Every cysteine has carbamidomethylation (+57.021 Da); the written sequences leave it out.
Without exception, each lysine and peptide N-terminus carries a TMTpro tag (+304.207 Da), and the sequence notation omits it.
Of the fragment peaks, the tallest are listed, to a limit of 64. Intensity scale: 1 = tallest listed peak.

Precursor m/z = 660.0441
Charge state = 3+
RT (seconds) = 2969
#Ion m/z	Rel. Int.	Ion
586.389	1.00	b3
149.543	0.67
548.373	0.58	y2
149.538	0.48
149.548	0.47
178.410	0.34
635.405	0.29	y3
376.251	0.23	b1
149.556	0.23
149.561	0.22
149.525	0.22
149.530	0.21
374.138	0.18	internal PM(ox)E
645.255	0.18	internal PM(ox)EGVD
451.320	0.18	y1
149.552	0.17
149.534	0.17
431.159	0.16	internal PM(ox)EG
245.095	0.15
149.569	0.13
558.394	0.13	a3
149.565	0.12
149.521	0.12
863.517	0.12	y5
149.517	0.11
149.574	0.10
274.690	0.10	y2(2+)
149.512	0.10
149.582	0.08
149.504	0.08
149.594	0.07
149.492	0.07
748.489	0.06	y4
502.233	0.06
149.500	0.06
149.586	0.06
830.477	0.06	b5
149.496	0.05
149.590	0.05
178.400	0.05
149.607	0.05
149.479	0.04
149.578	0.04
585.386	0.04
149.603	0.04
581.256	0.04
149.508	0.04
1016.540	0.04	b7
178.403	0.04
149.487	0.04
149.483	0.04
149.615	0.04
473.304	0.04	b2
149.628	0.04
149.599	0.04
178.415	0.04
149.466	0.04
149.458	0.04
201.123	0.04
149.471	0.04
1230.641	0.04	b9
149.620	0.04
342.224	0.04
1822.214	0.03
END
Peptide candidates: {"APLPM(ox)EGVDISPK": "almost certain, 99%"}
Modifications: oxidation on M5
Calculated monoisotopic mass: 1977.1102 Da
Precursor mass error: +0.1 ppm
Intensity explained: 38%
Protein's organism: Homo sapiens
Observed mass: 1977.110 Da
Stretches of unproven order: P4-M5, E6-G7

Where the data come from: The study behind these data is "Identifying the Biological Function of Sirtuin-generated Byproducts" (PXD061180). The sample was taken from Homo sapiens. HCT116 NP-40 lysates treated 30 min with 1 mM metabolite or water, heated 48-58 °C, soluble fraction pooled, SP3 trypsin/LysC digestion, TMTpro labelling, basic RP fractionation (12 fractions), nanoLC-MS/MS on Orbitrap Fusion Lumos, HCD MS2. Conditions of this sample: strain: HCT116; material: cell lysate; extract: soluble fraction after 48-58 °C heat gradient; multiplexed treatments: water control, O-acetyl-ADP-ribose, ADP-ribose, nicotinamide, NAD, AMP (1 mM each). Proteolytic enzyme: trypsin. Fragment spectra were generated by HCD and measured on Orbitrap Fusion Lumos.